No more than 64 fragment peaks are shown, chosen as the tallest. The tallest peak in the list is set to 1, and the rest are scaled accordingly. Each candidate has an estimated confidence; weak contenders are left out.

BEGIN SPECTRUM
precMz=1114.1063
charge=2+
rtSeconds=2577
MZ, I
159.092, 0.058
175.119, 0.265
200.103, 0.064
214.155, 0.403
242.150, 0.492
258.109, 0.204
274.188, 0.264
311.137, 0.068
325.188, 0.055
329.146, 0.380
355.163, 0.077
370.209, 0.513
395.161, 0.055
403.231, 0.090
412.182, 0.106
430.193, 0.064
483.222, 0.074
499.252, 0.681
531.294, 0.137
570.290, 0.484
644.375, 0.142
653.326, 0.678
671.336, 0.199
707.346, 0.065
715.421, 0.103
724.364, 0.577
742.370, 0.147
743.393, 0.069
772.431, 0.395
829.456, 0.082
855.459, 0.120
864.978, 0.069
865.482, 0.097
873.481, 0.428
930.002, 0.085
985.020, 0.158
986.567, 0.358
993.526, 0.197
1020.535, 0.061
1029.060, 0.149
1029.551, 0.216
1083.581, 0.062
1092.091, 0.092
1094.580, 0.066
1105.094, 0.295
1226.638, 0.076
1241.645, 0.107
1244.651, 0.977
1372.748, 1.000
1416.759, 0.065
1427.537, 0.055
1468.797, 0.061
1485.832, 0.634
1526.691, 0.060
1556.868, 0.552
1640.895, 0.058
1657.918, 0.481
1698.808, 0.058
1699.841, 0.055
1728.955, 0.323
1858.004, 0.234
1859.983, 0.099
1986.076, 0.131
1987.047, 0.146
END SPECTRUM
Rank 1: [+57.0215]-IAQEATALKEELTGALQEVR
Match confidence: very likely, 90%
Modifications: carbamidomethylation on the N-terminus
Matched intensity: 88%
Cleavages seen: 17 of 19
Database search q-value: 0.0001
Order taken from the database: G14-A15
Labelled peaks: 175.119 is y1 | 274.188 is y2 | 403.231 is y3 | 531.294 is y4 | 644.375 is y5 | 772.431 is y7 | 873.481 is y8 | 986.567 is y9 | 1244.651 is y11 | 1372.748 is y12 | 1485.832 is y13 | 1556.868 is y14 | 1657.918 is y15 | 829.456 is y15(2+) | 1728.955 is y16 | 864.978 is y16(2+) | 1858.004 is y17 | 993.526 is y18(2+) | 1029.060 is y19(2+) | 242.150 is b2 | 370.209 is b3 | 499.252 is b4 | 570.290 is b5 | 671.336 is b6 | 742.370 is b7 | 855.459 is b8 | 1241.645 is b11 | 1226.638 is y11-18 | 1468.797 is y13-17 | 1640.895 is y15-17 | 985.020 is y18-17(2+) | 1020.535 is y19-17(2+) | 653.326 is b6-18 | 724.364 is b7-18 | 1094.580 is b10-18 | 214.155 is a2 | 1105.094 is parent-18(2+) | 200.103 is int(AQ) | 258.109 is int(QE) | 311.137 is int(AQE-18) | 329.146 is int(AQE) | 430.193 is int(QEAT) | 865.482 is y16(2+) isotope

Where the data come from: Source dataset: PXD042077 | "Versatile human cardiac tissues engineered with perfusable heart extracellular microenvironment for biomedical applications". Sample from Sus scrofa domesticus. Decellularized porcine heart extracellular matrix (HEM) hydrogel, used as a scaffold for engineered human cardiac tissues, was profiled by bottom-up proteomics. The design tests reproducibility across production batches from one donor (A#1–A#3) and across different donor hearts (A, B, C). Recorded for this sample: material: decellularized heart extracellular matrix hydrogel. Enzyme used for proteolysis: trypsin. Instrument: Q Exactive HF, HCD.